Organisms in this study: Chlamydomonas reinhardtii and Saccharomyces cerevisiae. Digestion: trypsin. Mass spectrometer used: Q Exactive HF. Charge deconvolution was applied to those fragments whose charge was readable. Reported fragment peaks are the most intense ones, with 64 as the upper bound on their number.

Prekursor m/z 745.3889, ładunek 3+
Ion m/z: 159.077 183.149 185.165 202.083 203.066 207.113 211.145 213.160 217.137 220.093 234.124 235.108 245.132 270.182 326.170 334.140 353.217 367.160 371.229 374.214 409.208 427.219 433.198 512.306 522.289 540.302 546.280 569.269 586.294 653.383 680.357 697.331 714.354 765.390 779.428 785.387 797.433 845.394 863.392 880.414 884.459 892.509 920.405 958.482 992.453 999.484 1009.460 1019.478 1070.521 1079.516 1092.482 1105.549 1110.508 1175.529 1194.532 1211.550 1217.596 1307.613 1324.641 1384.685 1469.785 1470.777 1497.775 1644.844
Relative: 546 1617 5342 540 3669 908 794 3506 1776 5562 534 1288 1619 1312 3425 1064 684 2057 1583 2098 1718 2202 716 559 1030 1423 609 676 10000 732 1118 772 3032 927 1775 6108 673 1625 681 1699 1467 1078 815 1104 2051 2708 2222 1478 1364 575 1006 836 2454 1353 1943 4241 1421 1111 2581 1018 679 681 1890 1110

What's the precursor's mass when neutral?
It is 2233.145 Da, since (m/z − 1.00728) × 3 gives that value.

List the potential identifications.
#1 VLGTPIDTIITTEDRELFSN (confidence 0.99)

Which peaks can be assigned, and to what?
159.08: internal-GT
183.15: internal-PI-28
185.17: a2
202.08: y2-18
203.07: y2-17
207.11: internal-FS-28
211.15: internal-PI
213.16: b2
220.09: y2
235.11: internal-FS
270.18: b3
326.17: internal-PID
353.22: b4-18
367.16: y3
371.23: b4
427.22: internal-TPID
540.30: internal-PIDTI
653.38: internal-PIDTII
765.39: y6
779.43: b8-18
863.39: y7-17
880.41: y7
892.51: b9-18
1009.46: y8
1110.51: y9
1194.53: y10-17
1211.55: y10
1307.61: y11-17
1324.64: y11
1469.79: b14
1470.78: b14 M+1

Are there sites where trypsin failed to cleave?
missed=1; after R15.

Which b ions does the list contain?
b2, b3, b4 and b14.

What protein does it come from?
Multifunctional protein URA2 (URA2, P07259, Saccharomyces cerevisiae), residues 544 to 563.